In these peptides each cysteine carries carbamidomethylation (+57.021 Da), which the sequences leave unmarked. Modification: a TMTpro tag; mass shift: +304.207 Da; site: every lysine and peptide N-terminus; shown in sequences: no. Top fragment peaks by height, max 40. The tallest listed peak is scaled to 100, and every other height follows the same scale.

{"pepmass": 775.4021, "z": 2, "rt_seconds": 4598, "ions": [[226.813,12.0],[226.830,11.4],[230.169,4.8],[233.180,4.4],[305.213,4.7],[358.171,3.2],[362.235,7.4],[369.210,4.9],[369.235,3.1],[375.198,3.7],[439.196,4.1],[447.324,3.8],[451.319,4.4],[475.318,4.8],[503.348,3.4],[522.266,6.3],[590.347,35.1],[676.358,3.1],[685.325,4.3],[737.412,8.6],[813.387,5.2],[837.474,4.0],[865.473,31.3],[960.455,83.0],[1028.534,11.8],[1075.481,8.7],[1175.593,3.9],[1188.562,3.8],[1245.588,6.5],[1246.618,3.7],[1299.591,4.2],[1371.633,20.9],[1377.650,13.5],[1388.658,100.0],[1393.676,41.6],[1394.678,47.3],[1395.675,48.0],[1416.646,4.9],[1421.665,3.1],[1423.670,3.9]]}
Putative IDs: {"GIDFQYFAER": 0.99}
Modifications: only the fixed ones | Chemical formula: C66[13C]7H105N15[15N]2O20 | Bonds covered: 7 of 9 | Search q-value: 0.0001 | Observed mass: 1548.790 Da | Order not fixed by the main ion series: A8-R10
Peak annotations: 305.21 -> intact tag, 358.17 -> y3-NH3, 362.24 -> b1, 375.20 -> y3, 439.20 -> int FQY, 447.32 -> a2, 475.32 -> b2, 522.27 -> y4, 590.35 -> b3, 685.33 -> y5, 737.41 -> b4, 813.39 -> y6, 837.47 -> a5, 865.47 -> b5, 960.46 -> y7, 1028.53 -> b6, 1075.48 -> y8, 1175.59 -> b7, 1188.56 -> y9

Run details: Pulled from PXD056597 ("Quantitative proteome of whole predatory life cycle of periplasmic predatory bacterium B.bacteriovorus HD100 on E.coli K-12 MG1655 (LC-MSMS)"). Source species: Bdellovibrio bacteriovorus HD100. Sample details: strain: HD100 and K-12 MG1655; material: cell pellet; genotype: wild type; medium: Ca/HEPES buffer. Protease used: trypsin. Note that the instrument was Orbitrap Fusion Lumos.